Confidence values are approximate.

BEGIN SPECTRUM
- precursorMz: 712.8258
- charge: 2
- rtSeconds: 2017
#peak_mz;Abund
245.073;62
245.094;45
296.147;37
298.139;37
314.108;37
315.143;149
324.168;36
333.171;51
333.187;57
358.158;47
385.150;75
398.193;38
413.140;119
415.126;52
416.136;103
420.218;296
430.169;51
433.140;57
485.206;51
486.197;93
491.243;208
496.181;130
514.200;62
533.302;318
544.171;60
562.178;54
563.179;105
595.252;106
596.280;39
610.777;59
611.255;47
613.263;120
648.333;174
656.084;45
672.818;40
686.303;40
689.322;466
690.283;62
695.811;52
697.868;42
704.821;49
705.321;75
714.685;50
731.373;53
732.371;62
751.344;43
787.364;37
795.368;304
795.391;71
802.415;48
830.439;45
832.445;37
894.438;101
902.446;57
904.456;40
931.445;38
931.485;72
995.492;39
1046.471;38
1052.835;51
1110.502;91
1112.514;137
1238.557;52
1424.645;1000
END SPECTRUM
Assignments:
333.187: y3 +TGR
420.218: y4 +S
533.302: y5 +L
648.333: y6 +D
795.368: y7 +M[Oxidation]
398.193: y7^2
894.438: y8 +V
995.492: y9 +T
1110.502: y10 +D
1238.557: y12 +GA
315.143: b3 +WGA
430.169: b4 +D
830.439: y8-CH4SO
931.485: y9-CH4SO
610.777: y12-H2O^2
1424.645: precursor
Best hit: WGADTVM[Oxidation]DLSTGR [0.99]
Formula: C59H93N17O22S
Theoretical neutral mass: 1423.6402 Da
Intensity explained: 45%
Backbone bonds with an ion: 9 of 12
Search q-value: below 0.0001
Organism: Caulobacter vibrioides
Precursor neutral mass: 1423.637 Da
Residues whose order the peaks leave open: G2-A3, T11-R13

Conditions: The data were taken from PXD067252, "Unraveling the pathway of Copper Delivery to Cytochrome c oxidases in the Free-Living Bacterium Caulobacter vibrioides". Material from Caulobacter vibrioides NA1000 was analysed. Sample conditions: strain: NA1000; material: whole cells. Cleaved with trypsin. Spectra from timsTOF Pro.